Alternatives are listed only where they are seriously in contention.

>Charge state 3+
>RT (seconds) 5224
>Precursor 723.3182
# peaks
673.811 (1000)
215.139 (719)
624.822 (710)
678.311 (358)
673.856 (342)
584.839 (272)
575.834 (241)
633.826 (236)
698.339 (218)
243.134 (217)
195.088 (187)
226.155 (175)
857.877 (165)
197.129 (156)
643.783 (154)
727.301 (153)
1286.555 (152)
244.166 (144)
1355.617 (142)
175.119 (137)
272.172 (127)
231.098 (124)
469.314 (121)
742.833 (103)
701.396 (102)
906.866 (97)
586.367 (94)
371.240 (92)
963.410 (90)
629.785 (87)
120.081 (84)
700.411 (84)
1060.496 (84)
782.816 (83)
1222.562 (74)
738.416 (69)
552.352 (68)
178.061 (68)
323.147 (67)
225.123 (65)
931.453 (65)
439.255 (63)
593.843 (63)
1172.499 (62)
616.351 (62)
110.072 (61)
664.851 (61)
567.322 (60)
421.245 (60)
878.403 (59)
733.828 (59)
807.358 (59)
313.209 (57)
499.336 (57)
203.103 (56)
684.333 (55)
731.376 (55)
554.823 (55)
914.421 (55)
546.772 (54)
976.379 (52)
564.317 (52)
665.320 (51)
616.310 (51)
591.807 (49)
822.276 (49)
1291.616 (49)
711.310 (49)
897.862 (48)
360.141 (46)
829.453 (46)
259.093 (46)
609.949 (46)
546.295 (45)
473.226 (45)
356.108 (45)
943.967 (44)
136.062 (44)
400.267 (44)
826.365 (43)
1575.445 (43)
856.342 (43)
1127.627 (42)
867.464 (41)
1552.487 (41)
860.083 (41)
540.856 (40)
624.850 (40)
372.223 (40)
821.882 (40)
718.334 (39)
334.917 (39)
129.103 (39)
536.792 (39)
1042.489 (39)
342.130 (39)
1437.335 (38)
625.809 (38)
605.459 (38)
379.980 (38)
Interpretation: EIITEEPS(ph)EEEADM(ox)PKPK, 99%
Modified residues: phosphorylation on S8 and oxidation on M14; Explained intensity: 34%; Bond coverage: 10 of 17; Taxon: Mus musculus; Neutral mass: 2166.933 Da
Fragment annotation: y2 at 244.166, y4 at 469.314, y5 at 616.351, y6 at 731.376, y8 at 931.453, y9 at 1060.496, y12(2+) at 727.301, y14(2+) at 856.342, y15(2+) at 906.866, y16(2+) at 963.410, b2 at 243.134, y1-H2O at 129.103, y2-H2O at 226.155, y5-CH4SO at 552.352, y7-CH4SO at 738.416, y8-NH3 at 914.421, y9-H2O at 1042.489, y11-H3PO4(2+) at 629.785, y12-H3PO4 at 1355.617, y12-H3PO4(2+) at 678.311, y13-H3PO4(2+) at 742.833, y13-H2O(2+) at 782.816, y14-H3PO4(2+) at 807.358, y15-H3PO4(2+) at 857.877, y15-H2O(2+) at 897.862, b2-H2O at 225.123, b4-H2O at 439.255, a2 at 215.139, int(TEE-H2O) at 342.130, int(TEE) at 360.141, int(ITEE) at 473.226

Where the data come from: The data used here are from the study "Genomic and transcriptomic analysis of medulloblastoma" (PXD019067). Sample organism: Mus musculus. Recorded for this sample: material: cerebellar neural progenitor cells (primary culture); extract: phosphopeptides. The digest was prepared with trypsin. Spectra were acquired on LTQ Orbitrap Elite.